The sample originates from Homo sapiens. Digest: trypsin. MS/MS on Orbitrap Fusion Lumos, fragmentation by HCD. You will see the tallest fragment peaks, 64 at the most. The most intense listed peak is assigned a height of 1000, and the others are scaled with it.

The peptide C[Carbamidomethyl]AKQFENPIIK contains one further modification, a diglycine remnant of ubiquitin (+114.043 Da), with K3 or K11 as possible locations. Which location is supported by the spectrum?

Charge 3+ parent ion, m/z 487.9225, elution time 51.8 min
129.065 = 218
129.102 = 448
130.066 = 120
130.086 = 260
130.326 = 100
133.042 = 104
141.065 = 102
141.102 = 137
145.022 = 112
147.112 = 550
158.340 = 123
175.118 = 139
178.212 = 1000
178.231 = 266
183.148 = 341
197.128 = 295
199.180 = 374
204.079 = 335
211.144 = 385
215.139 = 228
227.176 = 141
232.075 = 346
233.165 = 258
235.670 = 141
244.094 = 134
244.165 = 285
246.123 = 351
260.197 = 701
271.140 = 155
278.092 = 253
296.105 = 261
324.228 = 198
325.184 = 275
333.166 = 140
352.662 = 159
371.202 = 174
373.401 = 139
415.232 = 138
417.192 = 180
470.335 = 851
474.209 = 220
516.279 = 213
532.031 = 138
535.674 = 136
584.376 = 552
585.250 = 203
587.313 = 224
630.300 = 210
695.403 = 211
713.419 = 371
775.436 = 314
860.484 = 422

y(1) at 147.112, y(2) at 260.197 and y(4) at 470.335 can be explained by K3 but not by K11. Site = K3; peptide = C[Carbamidomethyl]AK[GG]QFENPIIK.

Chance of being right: 0.99
Annotated peaks:
  147.112 y(1)
  260.197 y(2)
  470.335 y(4)
  235.670 y(4)++
  584.376 y(5)
  713.419 y(6)
  860.484 y(7)
  232.075 b(2)
  474.209 b(3)
  129.102 y(1)-H2O
  130.086 y(1)-NH3
  695.403 y(6)-H2O
  585.250 b(4)-NH3
  133.042 a(1)
  204.079 a(2)
  324.228 int(PII)
  325.184 int(NPI)